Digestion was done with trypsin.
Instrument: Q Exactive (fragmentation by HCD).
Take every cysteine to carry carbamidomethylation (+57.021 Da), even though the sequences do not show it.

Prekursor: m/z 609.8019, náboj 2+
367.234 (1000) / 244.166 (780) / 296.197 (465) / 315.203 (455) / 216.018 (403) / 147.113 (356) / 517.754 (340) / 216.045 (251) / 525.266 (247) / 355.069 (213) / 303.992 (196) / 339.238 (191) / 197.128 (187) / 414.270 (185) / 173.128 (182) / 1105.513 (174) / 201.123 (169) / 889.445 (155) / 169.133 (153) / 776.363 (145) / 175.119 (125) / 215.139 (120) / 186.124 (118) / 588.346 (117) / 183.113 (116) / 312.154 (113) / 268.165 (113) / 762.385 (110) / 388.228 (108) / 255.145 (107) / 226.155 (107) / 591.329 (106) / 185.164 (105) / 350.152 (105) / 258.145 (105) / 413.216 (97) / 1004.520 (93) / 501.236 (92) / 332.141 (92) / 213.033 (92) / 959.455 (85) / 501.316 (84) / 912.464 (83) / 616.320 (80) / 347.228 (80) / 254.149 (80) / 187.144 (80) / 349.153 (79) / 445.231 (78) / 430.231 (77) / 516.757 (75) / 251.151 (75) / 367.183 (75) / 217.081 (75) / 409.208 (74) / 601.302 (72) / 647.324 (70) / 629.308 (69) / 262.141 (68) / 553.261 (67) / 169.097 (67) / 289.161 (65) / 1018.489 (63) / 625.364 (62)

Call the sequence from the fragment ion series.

Precursor record: m/z 609.8019 | charge 2+ | neutral mass 1217.589 Da.

Series: y; read from: C-terminus; start: water plus a proton (19.018):
y1 147.113: +128.095 = K
y2 262.141: +115.028 = D
y 647.324: +385.183 = an unassigned stretch
y 776.363: +129.039 = E
y 889.445: +113.082 = L/I
y 1018.489: +129.044 = E
y 1105.513: +87.024 = S
Interval from the last y ion to the full peptide (MH+): 113.08 = L/I

That gives LSELE(385.183 Da)DK; these steps do not settle the rest. Read L as L or I.

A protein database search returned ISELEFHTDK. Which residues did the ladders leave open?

The gap of 385.183 is FHT, calculated 385.175.
The peptide's calculated mass is 1217.593 Da.

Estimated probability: 99%
Ions assigned: {"y1": 147.113, "y2": 262.141, "y5": 647.324, "y6": 776.363, "y7": 889.445, "y7++": 445.231, "y8": 1018.489, "y9": 1105.513, "y9++": 553.261, "b2": 201.123, "y5-H2O": 629.308, "y8-NH3++": 501.236, "b2-H2O": 183.113, "b3-H2O": 312.154, "a2": 173.128, "p-NH3++": 601.302}